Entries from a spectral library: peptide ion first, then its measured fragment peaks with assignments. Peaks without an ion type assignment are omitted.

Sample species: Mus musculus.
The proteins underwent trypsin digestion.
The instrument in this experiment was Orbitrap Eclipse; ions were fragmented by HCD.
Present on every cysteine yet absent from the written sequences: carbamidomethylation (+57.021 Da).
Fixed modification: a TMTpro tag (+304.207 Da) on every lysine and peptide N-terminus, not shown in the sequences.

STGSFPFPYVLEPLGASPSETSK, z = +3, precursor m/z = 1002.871
(1377.753;43) [y11]
(1288.653;13) [b9]
(1167.616;16) [y9]
(1110.595;10) [y8]
(1039.558;32) [y7]
(1028.536;93) [b7]
(1000.541;24) [a7]
(952.526;84) [y6]
(855.472;10) [y5]
(784.415;100) [b5]
(768.442;11) [y4]
(766.406;21) [b5-H2O]
(756.421;19) [a5]
(689.381;12) [y11^2]
(639.399;27) [y3]
(637.347;30) [b4]
(619.337;10) [b4-H2O]
(602.318;14) [int. PYVLE]
(538.352;21) [y2]
(451.320;29) [y1]
(426.235;11) [int. PLGAS]
(392.246;9) [b1]
(360.192;31) [int. PYV]
(305.214;15) [intact tag]
(268.166;19) [int. PLG]
(261.123;47) [int. PY]
(233.128;39) [int. PY-CO]
(211.144;9) [int. PL]
(183.149;16) [int. PL-CO]
(120.081;12) [imm F]
P(correct): 99%

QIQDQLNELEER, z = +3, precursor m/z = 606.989
(1145.542;15) [y9]
(1013.490;11) [y8-NH3]
(917.500;14) [b5]
(902.457;24) [y7]
(789.441;18) [b4]
(789.373;48) [y6]
(772.347;9) [y6-NH3]
(675.331;14) [y5]
(674.415;19) [b3]
(546.357;47) [b2]
(546.288;18) [y4]
(433.273;100) [b1]
(433.204;9) [y3]
(305.215;17) [intact tag]
(304.161;16) [y2]
(244.093;20) [int. QD]
(175.119;16) [y1]
P(correct): 99%

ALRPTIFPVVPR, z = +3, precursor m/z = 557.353
(1025.615;96) [y9]
(827.515;25) [y7]
(826.511;18) [b5-NH3]
(714.431;45) [y6]
(700.446;31) [b10^2 isotope]
(699.945;19) [b10^2]
(650.912;62) [b9^2 isotope]
(650.411;54) [b9^2]
(628.411;40) [b3-NH3]
(600.876;33) [b8^2]
(567.363;82) [y5]
(552.350;53) [b7^2]
(489.337;19) [b2]
(478.816;17) [b6^2]
(376.252;31) [b1]
(323.223;45) [b3^2]
(284.185;18) [y5^2]
(272.173;60) [y2]
(255.146;100) [y2-NH3]
(197.129;20) [int. PV]
(175.119;48) [y1]
(120.081;31) [imm F]
P(correct): 99%

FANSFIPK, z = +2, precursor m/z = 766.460
(984.547;37) [b6]
(956.552;9) [a6]
(871.463;40) [b5]
(853.451;10) [b5-H2O]
(843.467;13) [a5]
(724.395;18) [b4]
(706.384;4) [b4-H2O]
(661.456;10) [y3]
(637.362;12) [b3]
(548.372;100) [y2]
(523.320;12) [b2]
(452.283;21) [b1]
(451.320;48) [y1]
(424.287;8) [a1]
(305.214;30) [intact tag]
(120.080;6) [imm F]
P(correct): 99%